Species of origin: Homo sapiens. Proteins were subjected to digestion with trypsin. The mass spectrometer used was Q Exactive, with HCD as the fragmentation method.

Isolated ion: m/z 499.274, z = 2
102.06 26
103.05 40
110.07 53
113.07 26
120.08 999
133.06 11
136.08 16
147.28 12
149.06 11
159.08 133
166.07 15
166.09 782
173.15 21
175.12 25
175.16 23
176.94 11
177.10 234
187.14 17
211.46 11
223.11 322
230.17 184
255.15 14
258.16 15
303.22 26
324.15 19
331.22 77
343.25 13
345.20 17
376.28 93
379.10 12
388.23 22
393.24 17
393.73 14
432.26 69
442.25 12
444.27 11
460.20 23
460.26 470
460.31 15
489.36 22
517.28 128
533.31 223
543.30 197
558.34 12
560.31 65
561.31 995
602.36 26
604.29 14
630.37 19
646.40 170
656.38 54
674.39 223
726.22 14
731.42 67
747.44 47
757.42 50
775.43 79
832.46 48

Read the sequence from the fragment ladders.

Precursor m/z 499.274 at 2+ works out to 996.533 Da neutral mass.

Stepping through the y ions from the C-terminus, beginning from water plus a proton (19.018):
y1 166.09: +147.07 = F
y2 223.11: +57.02 = G
y3 324.15: +101.04 = T
Subtract the last y ion from the whole peptide (MH+): 673.39 = residues left unassigned

The b-ion series, read from the N-terminus, with a start of 1.007 (one proton):
b1 331.22: +330.21 = T with the terminal +229.16
b2 460.26: +129.04 = E
b3 561.31: +101.05 = T
b4 674.39: +113.08 = L/I
b5 775.43: +101.04 = T
b6 832.46: +57.03 = G
Mass difference, last b ion to MH+ minus H2O: 147.07 = F

We match the spectrum to [+229.1629]-TETITGF, calculated mass 996.533 Da. These steps cannot tell L from I.

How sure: very high
Labelled peaks:
102.06 → Imm-E
120.08 → Imm-F
159.08 → internal TG
166.09 → y1
223.11 → y2
230.17 → cleaved tag
303.22 → a1
324.15 → y3
331.22 → b1
432.26 → a2
442.25 → b2-H2O
460.26 → b2
533.31 → a3
543.30 → b3-H2O
561.31 → b3
646.40 → a4
656.38 → b4-H2O
674.39 → b4
747.44 → a5
775.43 → b5
832.46 → b6